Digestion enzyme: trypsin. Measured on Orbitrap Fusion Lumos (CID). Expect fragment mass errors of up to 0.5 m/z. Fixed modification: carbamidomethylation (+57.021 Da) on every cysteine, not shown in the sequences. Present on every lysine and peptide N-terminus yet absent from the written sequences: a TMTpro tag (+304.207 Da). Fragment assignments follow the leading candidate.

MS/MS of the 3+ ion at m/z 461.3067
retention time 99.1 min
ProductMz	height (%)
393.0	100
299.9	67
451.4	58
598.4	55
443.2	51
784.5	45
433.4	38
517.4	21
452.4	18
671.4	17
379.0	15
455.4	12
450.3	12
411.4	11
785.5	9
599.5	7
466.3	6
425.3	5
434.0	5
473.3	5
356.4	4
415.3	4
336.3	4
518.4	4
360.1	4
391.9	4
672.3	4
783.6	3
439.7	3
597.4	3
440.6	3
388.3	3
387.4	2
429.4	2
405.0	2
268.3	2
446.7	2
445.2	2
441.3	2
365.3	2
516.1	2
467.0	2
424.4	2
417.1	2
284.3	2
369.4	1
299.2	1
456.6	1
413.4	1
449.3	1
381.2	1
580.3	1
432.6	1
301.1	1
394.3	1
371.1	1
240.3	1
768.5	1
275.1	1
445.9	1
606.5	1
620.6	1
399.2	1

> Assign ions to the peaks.
393.0 (b(5)^2), 299.9 (y(2)^2), 451.4 (y(1)), 598.4 (y(2)), 784.5 (b(5)), 433.4 (y(5)^2 or y(1)-18), 517.4 (b(2)), 452.4 (y(1) M+1), 671.4 (b(4)), 455.4 (p-18^3), 785.5 (b(5) M+1), 599.5 (y(2) M+1), 466.3 (b(6)^2), 336.3 (b(4)^2), 518.4 (b(2) M+1), 672.3 (b(4) M+1)

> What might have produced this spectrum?
LVPGLFK
Reliability: almost certain

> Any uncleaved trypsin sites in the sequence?
No missed cleavages.

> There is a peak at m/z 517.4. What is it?
Peak at m/z 517.4, assigned b(2): the first 2 residues (LV), charge 1+.

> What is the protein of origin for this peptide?
Polycomb complex protein BMI-1 (BMI1, P35226), residues 82 to 88; the same sequence is also encoded elsewhere (other genes: 1).